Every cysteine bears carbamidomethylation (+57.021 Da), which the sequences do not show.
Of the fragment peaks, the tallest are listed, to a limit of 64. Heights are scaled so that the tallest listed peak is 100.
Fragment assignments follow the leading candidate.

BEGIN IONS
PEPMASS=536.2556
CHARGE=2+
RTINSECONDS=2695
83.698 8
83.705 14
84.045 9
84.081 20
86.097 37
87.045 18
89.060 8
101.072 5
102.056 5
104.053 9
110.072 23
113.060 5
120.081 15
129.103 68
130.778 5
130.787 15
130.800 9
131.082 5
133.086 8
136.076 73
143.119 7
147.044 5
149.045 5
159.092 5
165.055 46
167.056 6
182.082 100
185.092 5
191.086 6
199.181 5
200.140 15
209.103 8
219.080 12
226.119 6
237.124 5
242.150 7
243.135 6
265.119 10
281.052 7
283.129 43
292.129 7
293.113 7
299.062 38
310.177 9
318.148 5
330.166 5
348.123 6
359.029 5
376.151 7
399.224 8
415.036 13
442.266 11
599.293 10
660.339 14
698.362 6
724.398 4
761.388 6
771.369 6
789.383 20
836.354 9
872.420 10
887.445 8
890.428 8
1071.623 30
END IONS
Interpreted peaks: 84.045 (E-H2O immonium), 84.081 (K-NH3 immonium), 86.097 (L/I immonium), 102.056 (E immonium), 104.053 (M immonium), 136.076 (Y immonium), 182.082 (y1), 200.140 (b2), 265.119 (y2-H2O), 283.129 (y2), 330.166 (int(LES)), 348.123 (int(ESM)), 442.266 (b4), 660.339 (b6), 761.388 (a7), 771.369 (b7-H2O), 789.383 (b7), 872.420 (b8-H2O), 890.428 (b8)
Likeliest peptide: AKLESMETY
Assignment confidence: 99%
Also possible: none in contention
Chemical formula: C46H74N10O17S
Calculated mass: 1070.4954 Da
Precursor error: +1.2 ppm
Explained intensity: 44%
Source protein: Iron-responsive element-binding protein 2 (IREB2, P48200)
Measured neutral mass: 1070.497 Da
Order taken from the database: A1-K2, L3-E4, S5-M6

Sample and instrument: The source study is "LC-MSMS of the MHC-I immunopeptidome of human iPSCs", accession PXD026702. The sample analysed here came from Homo sapiens. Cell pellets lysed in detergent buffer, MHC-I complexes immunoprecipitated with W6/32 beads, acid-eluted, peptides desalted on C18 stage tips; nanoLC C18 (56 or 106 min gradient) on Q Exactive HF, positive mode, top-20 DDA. No digest: the peptides were measured without adding a protease. The experiment used Q Exactive HF as its mass spectrometer.